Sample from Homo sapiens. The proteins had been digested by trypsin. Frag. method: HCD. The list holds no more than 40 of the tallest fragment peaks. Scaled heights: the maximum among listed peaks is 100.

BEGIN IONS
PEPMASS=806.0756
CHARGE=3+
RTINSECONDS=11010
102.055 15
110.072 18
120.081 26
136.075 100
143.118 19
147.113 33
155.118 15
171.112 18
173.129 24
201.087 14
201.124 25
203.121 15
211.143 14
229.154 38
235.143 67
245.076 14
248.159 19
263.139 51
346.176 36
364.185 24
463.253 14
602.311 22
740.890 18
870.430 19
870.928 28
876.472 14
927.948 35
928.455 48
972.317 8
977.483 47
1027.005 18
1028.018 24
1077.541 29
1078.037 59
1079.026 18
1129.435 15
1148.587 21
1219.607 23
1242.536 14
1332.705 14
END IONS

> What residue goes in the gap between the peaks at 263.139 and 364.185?
Between the peaks lies a gap of 101.046, matching threonine (T), for which the residue mass is 101.048.

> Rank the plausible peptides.
VYTVVDEMFLAGEIRETSQTK - 0.99

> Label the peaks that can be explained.
immonium Y 136.075
a2 235.143
y19++ isotope 1078.037
b2 263.139
y16++ isotope 928.455
b17++ 977.483
b3-H2O 346.176
y16++ 927.948
y1 147.113
y19++ 1077.541
y15++ isotope 870.928
immonium F 120.081
int. TV 201.124
int. TV-CO 173.129
b3 364.185
y10 1148.587
y2 248.159
y15++ 870.430
y18++ 1027.005
immonium E 102.055
b4 463.253
y12 1332.705
int. DE 245.076

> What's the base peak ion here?
Assignment for m/z 136.075: immonium Y, i.e. the immonium ion of tyrosine.

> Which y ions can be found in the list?
y1, y2, y10, y12, y15, y16, y18 and y19.

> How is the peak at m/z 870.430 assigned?
The annotation at m/z 870.430 is y15++, which stands for the last 15 residues (EMFLAGEIRETSQTK), charge 2+.